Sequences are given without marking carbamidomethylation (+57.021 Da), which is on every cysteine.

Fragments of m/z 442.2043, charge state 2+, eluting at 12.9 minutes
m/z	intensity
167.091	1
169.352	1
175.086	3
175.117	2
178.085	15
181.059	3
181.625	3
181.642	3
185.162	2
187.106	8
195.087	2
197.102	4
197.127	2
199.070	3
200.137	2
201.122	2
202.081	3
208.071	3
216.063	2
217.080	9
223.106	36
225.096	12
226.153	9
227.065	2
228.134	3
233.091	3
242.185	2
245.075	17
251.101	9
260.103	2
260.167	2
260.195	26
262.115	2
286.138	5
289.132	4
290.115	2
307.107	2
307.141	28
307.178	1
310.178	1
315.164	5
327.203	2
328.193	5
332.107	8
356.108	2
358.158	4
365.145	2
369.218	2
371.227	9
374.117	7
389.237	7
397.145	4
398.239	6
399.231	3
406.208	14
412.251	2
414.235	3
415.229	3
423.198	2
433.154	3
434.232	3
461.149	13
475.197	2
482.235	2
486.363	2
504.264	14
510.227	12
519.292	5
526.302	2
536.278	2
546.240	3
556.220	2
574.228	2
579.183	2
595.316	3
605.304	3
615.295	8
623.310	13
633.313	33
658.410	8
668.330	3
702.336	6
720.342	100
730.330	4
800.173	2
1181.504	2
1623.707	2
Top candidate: YSEDELK
Chance of being right: 0.98
Alternatives: none
Formula: C38H58N8O16
Calculated mass: 882.3971 Da
Bonds covered: 5 of 6
Protein's organism: Saccharomyces cerevisiae
Fragment assignments: 199.07 -> internal-SE-18, 217.08 -> internal-SE, 223.11 -> a(2), 227.07 -> internal-ED-18, 233.09 -> b(2)-18, 242.19 -> y(2)-18, 245.08 -> internal-ED, 251.10 -> b(2), 260.20 -> y(2), 332.11 -> internal-SED, 356.11 -> internal-EDE-18, 358.16 -> internal-DEL, 371.23 -> y(3)-18, 374.12 -> internal-EDE, 389.24 -> y(3), 461.15 -> internal-SEDE, 504.26 -> y(4), 615.30 -> y(5)-18, 720.34 -> y(6)

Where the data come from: This one is from Saccharomyces cerevisiae. Conditions of this sample: strain: BY4741; material: isolated vacuoles; genotype: wild type; time: stationary phase. The enzyme used for digestion was trypsin. The mass spectrometer used was Orbitrap Eclipse, with HCD as the fragmentation method.